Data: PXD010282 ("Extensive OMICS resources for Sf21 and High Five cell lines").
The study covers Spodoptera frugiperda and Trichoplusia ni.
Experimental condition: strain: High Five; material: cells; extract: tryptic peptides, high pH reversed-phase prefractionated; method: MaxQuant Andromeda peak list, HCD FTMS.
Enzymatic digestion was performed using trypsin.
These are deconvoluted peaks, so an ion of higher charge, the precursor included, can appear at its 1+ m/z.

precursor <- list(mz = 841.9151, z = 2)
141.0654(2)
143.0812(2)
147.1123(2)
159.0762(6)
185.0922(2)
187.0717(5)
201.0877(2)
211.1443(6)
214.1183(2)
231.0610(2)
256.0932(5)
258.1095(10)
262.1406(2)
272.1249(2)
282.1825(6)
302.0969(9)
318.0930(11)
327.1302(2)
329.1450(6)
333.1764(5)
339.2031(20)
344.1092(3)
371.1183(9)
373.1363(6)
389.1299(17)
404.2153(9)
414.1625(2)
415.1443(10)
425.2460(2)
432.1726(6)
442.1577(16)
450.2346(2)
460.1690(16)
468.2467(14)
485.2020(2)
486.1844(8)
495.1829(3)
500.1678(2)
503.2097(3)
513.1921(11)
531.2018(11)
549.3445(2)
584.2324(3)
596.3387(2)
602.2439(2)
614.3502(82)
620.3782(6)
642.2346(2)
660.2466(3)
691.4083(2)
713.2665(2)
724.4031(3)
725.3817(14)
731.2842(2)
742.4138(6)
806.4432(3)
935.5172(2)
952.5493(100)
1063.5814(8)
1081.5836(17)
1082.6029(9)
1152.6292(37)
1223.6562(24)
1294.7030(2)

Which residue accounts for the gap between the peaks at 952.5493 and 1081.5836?
Difference 129.0343, in line with glutamate (E) (residue mass 129.0426).

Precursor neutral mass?
First m/z − 1.00728, then × 2: 1681.816 Da.

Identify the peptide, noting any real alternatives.
ASDDAAAEPLQPLAADK 99%

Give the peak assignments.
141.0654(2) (b2-H2O)
143.0812(2) (internal AA)
147.1123(2) (y1)
159.0762(6) (b2)
185.0922(2) (unassigned)
187.0717(5) (internal DA)
201.0877(2) (internal AE)
211.1443(6) (internal PL)
214.1183(2) (internal AAA)
231.0610(2) (internal DD)
256.0932(5) (b3-H2O)
258.1095(10) (internal DAA)
262.1406(2) (y2)
272.1249(2) (internal AAE)
282.1825(6) (internal PLA)
302.0969(9) (internal DDA)
318.0930(11) (internal SDD)
327.1302(2) (unassigned)
329.1450(6) (internal DAAA)
333.1764(5) (y3)
339.2031(20) (internal PLQ)
344.1092(3) (unassigned)
371.1183(9) (b4-H2O)
373.1363(6) (internal DDAA)
389.1299(17) (b4)
404.2153(9) (y4)
414.1625(2) (unassigned)
415.1443(10) (unassigned)
425.2460(2) (unassigned)
432.1726(6) (a5)
442.1577(16) (b5-H2O)
450.2346(2) (unassigned)
460.1690(16) (b5)
468.2467(14) (internal EPLQ)
485.2020(2) (unassigned)
486.1844(8) (unassigned)
495.1829(3) (unassigned)
500.1678(2) (unassigned)
503.2097(3) (a6)
513.1921(11) (b6-H2O)
531.2018(11) (b6)
549.3445(2) (unassigned)
584.2324(3) (b7-H2O)
596.3387(2) (y6-H2O)
602.2439(2) (b7)
614.3502(82) (y6)
620.3782(6) (internal PLQPLA)
642.2346(2) (unassigned)
660.2466(3) (unassigned)
691.4083(2) (unassigned)
713.2665(2) (b8-H2O)
724.4031(3) (y7-H2O)
725.3817(14) (y7-NH3)
731.2842(2) (b8)
742.4138(6) (y7)
806.4432(3) (unassigned)
935.5172(2) (y9-NH3)
952.5493(100) (y9)
1063.5814(8) (y10-H2O)
1081.5836(17) (y10)
1082.6029(9) (unassigned)
1152.6292(37) (y11)
1223.6562(24) (y12)
1294.7030(2) (y13)

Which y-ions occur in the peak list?
y1, y2, y3, y4, y6, y7, y9, y10, y11, y12 and y13.

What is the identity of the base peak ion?
m/z: 952.5493 | Ion: y9 | Description: the last 9 residues (PLQPLAADK), charge 1+

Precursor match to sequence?
Taking 841.9152 as the calculated m/z, the error equals -0.1 ppm.

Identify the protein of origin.
Tyrosine-protein kinase receptor (LOC113501838, A0A7E5WE26, Trichoplusia ni), residues 1428 to 1444.